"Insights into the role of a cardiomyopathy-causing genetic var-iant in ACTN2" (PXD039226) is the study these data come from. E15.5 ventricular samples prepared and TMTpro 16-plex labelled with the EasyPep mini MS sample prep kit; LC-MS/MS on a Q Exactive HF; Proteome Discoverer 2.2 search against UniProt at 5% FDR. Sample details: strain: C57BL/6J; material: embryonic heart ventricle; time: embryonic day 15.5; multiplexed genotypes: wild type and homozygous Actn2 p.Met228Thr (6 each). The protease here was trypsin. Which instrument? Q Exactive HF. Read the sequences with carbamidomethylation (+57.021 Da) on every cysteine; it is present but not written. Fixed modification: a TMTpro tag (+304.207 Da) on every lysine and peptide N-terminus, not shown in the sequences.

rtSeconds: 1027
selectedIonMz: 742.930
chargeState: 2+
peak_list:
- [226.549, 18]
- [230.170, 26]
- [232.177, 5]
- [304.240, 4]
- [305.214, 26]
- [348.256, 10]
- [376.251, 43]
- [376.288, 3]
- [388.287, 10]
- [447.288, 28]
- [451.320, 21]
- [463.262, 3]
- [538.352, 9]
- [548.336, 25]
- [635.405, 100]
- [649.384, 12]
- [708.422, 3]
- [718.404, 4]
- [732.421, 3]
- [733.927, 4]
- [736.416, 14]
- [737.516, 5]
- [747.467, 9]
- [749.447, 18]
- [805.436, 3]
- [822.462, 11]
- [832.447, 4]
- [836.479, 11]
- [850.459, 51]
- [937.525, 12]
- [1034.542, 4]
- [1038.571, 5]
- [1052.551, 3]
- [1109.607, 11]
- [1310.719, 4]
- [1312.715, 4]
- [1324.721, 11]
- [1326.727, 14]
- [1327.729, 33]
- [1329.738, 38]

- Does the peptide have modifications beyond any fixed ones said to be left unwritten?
  No, there is none to report.

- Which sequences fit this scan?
  AATTSNPSK - 99%

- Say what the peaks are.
  635.405,y3
850.459,b6
376.251,b1
447.288,b2
305.214,whole tag
548.336,b3
451.320,y1
749.447,y4
736.416,b5
649.384,b4
937.525,y6
836.479,y5
1109.607,y8
822.462,a6
348.256,a1
538.352,y2
1038.571,y7
832.447,b6-H2O
733.927,prec-H2O++
1034.542,b8
718.404,b5-H2O
732.421,y4-NH3
708.422,a5

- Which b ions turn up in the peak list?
  b1, b2, b3, b4, b5, b6 and b8.